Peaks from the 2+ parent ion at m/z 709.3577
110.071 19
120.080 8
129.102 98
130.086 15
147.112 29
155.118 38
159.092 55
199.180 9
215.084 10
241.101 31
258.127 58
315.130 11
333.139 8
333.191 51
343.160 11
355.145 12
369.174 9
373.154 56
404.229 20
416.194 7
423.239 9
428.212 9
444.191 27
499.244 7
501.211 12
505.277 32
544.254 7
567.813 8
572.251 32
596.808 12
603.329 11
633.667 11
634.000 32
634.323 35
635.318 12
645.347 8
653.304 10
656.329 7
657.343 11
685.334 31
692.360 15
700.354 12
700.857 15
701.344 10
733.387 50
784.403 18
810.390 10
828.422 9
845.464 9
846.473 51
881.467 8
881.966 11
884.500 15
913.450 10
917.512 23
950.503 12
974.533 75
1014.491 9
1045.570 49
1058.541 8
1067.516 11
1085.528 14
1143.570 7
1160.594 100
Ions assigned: {"129.10": "y1-H2O", "130.09": "y1-NH3", "147.11": "y1", "159.09": "W immonium", "241.10": "b2-NH3", "258.13": "b2", "315.13": "DAGA internal", "333.19": "y2", "355.15": "b3-H2O", "373.15": "b3", "404.23": "y3", "416.19": "a4", "444.19": "b4", "501.21": "b5", "505.28": "y4", "544.25": "a6", "572.25": "b6", "634.32": "y5", "657.34": "a7", "685.33": "b7", "700.35": "prec-H2O 2+", "700.86": "prec-H2O 2+ iso1", "733.39": "y6", "784.40": "b8", "846.47": "y7", "913.45": "b9", "917.51": "y8", "974.53": "y9", "1014.49": "b10", "1045.57": "y10", "1067.52": "b11-H2O", "1085.53": "b11", "1143.57": "y11-NH3", "1160.59": "y11"}
What it could be:
* [Delta:H(2)C(2)]-CKDAGAIVETAWK - fairly confident
Error: -4.4 ppm
Explained intensity: 75%
Backbone bonds with an ion: 11 of 12
Protein: UDP-glucose 4-epimerase (Amuc_1125, B2UR66)
Protein positions: 307-319
Observed mass: 1416.701 Da
Residues whose order the peaks leave open: C1-K2

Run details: organism=Akkermansia muciniphila ATCC BAA-835. Sample conditions: strain: MucT (ATCC BAA-835); material: cells; medium: basal medium; treatment: vehicle control; time: 12 h. Digestion enzyme: trypsin. Spectra were acquired by HCD fragmentation; the instrument was Orbitrap Exploris 480.